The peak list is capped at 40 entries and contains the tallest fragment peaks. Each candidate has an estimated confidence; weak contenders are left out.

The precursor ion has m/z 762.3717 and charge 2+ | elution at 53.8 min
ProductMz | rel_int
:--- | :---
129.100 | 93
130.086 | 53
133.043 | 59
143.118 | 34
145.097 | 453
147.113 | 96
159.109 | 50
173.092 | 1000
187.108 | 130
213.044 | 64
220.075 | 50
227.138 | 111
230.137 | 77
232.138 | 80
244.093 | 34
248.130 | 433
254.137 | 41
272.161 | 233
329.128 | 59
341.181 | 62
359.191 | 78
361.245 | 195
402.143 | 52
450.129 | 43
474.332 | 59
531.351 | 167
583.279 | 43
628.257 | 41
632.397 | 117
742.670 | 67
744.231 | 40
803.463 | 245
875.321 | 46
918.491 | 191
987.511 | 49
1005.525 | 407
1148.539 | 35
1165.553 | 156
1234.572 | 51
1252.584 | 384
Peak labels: y1 +K 147.113, y3 +IT 361.245, y4 +L 474.332, y5 +G 531.351, y6 +T 632.397, y8 +GN 803.463, y9 +D 918.491, y10 +S 1005.525, y11 +C[+57.0215] 1165.553, y11++ 583.279, y12 +S 1252.584, b2 +TA 173.092, b3 +V 272.161, b4 +S 359.191, y1-NH3 130.086, y10-H2O 987.511, y12-H2O 1234.572, b4-H2O 341.181, b9-NH3 875.321, a2 145.097, internal VS 187.108, internal SC[+57.0215]SD 450.129, imm(C(cam)) 133.043
Matches: {"TAVSC[+57.0215]SDGNTGLITK": "99%"}
Modifications: carbamidomethylation on C5 | Calculated mass: 1522.7297 Da | Cleavages seen: 11 of 14 | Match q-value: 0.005

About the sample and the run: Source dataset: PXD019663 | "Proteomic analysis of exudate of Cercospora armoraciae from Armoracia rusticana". Species of origin: Cercospora armoraciae. Conditions of this sample: material: hyphal exudate droplets; medium: potato dextrose agar; time: 20 days growth. The peptides result from digestion with trypsin. The experiment used Orbitrap Fusion Lumos as its mass spectrometer.